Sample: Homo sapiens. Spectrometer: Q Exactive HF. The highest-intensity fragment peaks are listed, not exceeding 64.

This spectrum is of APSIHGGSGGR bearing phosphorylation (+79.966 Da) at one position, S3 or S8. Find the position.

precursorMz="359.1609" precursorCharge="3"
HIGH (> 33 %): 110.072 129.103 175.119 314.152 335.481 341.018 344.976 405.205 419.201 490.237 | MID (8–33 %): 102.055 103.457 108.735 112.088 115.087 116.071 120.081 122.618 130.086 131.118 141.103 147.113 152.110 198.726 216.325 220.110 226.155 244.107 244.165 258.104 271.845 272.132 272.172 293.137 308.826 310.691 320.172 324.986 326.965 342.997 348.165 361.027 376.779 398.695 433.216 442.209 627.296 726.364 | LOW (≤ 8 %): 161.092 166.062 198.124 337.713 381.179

For y(7)^2 at 314.152, y(5) at 433.216 and y(6) at 490.237, S3 gives a match and placement on S8 gives none. S3 is the site: APS(+79.97)IHGGSGGR.

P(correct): 99%
Marked peaks:
| m/z | ion |
|---|---|
| 110.072 | imm(H) |
| 112.088 | imm(R-NH3) |
| 141.103 | a(2) |
| 175.119 | y(1) |
| 272.132 | y(3)-NH3 |
| 314.152 | y(7)^2 |
| 335.481 | y(10)^3 |
| 405.205 | y(9)-H3PO4^2 |
| 433.216 | y(5) |
| 490.237 | y(6) |
| 627.296 | y(7) |